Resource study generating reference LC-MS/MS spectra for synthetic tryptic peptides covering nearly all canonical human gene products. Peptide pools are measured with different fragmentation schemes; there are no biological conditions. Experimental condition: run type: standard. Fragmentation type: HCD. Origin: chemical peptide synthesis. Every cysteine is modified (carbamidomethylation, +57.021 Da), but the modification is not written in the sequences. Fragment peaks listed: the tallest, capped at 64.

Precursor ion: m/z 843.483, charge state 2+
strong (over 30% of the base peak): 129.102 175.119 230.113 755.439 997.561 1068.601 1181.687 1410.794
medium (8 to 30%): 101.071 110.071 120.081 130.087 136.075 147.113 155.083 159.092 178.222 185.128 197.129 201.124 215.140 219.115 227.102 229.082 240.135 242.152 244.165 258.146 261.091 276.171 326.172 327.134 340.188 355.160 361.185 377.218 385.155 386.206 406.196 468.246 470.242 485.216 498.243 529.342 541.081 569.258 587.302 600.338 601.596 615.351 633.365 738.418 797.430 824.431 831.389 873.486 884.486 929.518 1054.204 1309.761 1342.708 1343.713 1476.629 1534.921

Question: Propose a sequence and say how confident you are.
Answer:
1. FKTQIALEPEQILR, 0.99

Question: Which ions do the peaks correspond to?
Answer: y1 at 175.12, y4 at 529.34, y6 at 755.44, y7 at 884.49, y8 at 997.56, y9 at 1068.60, y10 at 1181.69, y11 at 1309.76, y12 at 1410.79, b2 at 276.17, b3 at 377.22, y6-NH3 at 738.42, int(LEP) at 340.19, int(PEQ) at 355.16, int(PEQI) at 468.25, Q immonium at 101.07, F immonium at 120.08

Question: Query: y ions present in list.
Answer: y1, y4, y6, y7, y8, y9, y10, y11 and y12.